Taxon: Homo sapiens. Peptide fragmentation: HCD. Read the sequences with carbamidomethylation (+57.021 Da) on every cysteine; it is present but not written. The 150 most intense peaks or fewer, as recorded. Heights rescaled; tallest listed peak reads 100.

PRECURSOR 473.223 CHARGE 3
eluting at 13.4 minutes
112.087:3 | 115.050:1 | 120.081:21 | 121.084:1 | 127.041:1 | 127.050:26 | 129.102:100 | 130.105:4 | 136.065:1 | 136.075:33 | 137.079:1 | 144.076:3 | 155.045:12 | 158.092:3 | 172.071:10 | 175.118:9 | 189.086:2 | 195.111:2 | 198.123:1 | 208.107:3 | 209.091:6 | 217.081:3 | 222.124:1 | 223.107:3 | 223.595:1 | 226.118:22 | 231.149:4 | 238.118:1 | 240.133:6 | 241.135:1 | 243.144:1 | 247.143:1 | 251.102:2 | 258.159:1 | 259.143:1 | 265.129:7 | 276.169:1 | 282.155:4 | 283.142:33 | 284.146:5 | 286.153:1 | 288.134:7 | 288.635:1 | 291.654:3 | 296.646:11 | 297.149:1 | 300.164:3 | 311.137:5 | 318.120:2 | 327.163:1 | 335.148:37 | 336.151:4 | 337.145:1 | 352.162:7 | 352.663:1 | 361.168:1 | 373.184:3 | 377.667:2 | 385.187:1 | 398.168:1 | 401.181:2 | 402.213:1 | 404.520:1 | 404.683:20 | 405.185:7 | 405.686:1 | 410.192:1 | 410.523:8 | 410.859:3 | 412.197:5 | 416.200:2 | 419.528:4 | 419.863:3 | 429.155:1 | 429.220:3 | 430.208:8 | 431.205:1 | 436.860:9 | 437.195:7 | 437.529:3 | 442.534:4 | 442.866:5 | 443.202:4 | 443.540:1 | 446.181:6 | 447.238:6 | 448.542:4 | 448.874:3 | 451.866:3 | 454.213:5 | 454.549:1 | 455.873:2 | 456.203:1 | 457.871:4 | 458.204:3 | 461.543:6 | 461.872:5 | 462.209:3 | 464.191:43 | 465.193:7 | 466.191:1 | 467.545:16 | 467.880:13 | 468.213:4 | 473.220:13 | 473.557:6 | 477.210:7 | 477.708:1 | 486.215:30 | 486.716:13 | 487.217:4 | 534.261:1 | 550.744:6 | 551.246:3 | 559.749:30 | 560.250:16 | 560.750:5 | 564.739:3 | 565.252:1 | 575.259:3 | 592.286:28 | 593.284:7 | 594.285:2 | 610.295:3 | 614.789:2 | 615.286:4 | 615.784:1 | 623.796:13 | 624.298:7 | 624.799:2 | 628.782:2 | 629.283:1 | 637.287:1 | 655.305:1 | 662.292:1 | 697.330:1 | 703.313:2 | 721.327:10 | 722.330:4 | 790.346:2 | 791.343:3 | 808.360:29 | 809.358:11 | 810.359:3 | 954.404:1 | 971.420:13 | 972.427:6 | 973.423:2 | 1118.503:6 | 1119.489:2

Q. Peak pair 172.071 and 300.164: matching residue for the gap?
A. The difference is 128.093, which corresponds to lysine (K), residue mass 128.095.

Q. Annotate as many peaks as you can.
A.
- y1, 175.118
- y2, 335.148
- y3, 464.191
- y4, 592.286
- y4 2+, 296.646
- y5, 721.327
- y5 2+, 361.168
- y6, 808.360
- y6 2+, 404.683
- y7, 971.420
- y7 2+, 486.215
- y8 2+, 559.749
- y9 2+, 623.796
- y9 3+, 416.200
- y10 3+, 454.213
- b2, 172.071
- b3, 300.164
- b4, 447.238
- b5, 610.295
- b6, 697.330
- y1-NH3, 158.092
- y2-NH3, 318.120
- y3-H2O, 446.181
- y3-H2O 2+, 223.595
- y4-NH3, 575.259
- y4-NH3 2+, 288.134
- y5-H2O, 703.313
- y5-H2O 2+, 352.162
- y6-H2O, 790.346
- y7-NH3, 954.404
- y7-H2O 2+, 477.210
- y8-H2O 2+, 550.744
- y9-H2O 2+, 614.789
- y9-NH3 2+, 615.286
- b2-NH3, 155.045
- b3-H2O, 282.155
- b3-NH3, 283.142
- b4-H2O, 429.220
- b4-NH3, 430.208
- a2, 144.076
- parent-NH3 3+, 467.545
- parent 3+, 473.220
- internal SE-CO, 189.086
- internal SE, 217.081
- internal YS-CO, 223.107
- internal NK, 243.144
- internal YS, 251.102
- internal KF, 276.169
- internal FY, 311.137
- internal FYS, 398.168
- immonium R-NH3, 112.087
- immonium F, 120.081
- immonium Y, 136.075
- immonium F 13C, 121.084
- immonium Y 13C, 137.079
- b3-NH3 13C, 284.146
- y4-NH3 2+ 13C, 288.635
- y4 2+ 13C, 297.149
- y2 13C, 336.151
- y5-H2O 2+ 13C, 352.663
- y6 2+ 13C, 405.185
- y6 2+ 13C2, 405.686
- y10 3+ 13C, 454.549
- y3 13C, 465.193
- parent-NH3 3+ 13C, 467.880
- parent-NH3 3+ 13C2, 468.213
- parent 3+ 13C, 473.557
- y7-H2O 2+ 13C, 477.708
- y7 2+ 13C, 486.716
- y7 2+ 13C2, 487.217
- y8-H2O 2+ 13C, 551.246
- y8 2+ 13C, 560.250
- y8 2+ 13C2, 560.750
- y4 13C, 593.284
- y4 13C2, 594.285
- y9-NH3 2+ 13C, 615.784
- y9 2+ 13C, 624.298
- y9 2+ 13C2, 624.799
- y5 13C, 722.330
- y6 13C, 809.358
- y6 13C2, 810.359
- y7 13C, 972.427
- y7 13C2, 973.423

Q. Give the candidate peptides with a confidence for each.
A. GNKFYSEKECR, probability 0.99